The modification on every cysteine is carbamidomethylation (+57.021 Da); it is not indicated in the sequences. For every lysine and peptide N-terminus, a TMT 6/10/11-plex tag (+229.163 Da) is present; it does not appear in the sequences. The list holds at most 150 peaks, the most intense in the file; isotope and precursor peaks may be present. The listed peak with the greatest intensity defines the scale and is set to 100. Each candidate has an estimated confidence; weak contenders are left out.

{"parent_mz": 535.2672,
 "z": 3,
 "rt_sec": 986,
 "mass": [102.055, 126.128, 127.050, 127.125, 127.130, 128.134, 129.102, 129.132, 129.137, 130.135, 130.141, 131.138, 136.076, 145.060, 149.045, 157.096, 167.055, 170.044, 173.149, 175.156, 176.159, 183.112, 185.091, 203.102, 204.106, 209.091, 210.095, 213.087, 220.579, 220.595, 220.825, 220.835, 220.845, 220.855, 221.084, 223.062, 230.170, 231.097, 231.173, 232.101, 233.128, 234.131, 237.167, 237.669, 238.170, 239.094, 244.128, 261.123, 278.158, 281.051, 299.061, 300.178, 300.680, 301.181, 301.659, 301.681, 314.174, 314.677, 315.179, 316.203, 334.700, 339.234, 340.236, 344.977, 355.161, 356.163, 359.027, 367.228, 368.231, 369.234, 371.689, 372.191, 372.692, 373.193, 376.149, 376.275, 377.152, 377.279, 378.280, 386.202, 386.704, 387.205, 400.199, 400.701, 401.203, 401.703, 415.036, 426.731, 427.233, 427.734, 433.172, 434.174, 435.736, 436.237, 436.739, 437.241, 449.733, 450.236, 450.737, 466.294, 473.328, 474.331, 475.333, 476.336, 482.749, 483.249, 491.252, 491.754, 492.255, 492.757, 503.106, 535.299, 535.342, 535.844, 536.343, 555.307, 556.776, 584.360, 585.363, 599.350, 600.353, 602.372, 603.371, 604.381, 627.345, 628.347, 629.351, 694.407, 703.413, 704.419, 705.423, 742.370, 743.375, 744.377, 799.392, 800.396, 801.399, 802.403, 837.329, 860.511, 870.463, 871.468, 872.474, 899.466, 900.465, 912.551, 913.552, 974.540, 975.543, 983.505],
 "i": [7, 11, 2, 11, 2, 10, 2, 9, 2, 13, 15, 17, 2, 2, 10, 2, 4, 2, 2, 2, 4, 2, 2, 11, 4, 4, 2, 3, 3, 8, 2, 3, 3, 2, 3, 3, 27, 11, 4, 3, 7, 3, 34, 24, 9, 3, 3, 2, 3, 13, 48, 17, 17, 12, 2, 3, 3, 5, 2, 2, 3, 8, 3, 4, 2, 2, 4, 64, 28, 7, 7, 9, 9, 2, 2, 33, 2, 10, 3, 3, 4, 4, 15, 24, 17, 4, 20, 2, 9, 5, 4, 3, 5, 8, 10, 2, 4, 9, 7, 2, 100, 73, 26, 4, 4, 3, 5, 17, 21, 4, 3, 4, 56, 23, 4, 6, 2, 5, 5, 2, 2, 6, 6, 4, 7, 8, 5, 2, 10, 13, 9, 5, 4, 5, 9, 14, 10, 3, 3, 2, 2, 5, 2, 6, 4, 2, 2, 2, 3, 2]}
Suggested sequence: TSHLVEMCGQGR
Reliability: moderate, 80%
Runners-up: -
Explained peaks:
- y7, 837.329
- b3, 555.307
- b3++, 278.158
- b4++, 334.700
- y4-NH3, 400.199
- Imm-E, 102.055
- whole tag, 230.170
- tag reporter, 126.128
- tag reporter, 127.125
- tag reporter, 127.130
- tag reporter, 128.134
- tag reporter, 129.132
- tag reporter, 129.137
- tag reporter, 130.135
- tag reporter, 130.141
- tag reporter, 131.138
- whole tag isotope, 231.173

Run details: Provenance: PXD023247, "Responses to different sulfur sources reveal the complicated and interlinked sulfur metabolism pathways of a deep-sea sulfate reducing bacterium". Organism: Oceanidesulfovibrio marinus. Experimental condition: run type: fraction series; strain: CS1; material: cells. Peptides were generated by digestion with trypsin. Fragmentation: HCD; instrument: Q Exactive Plus.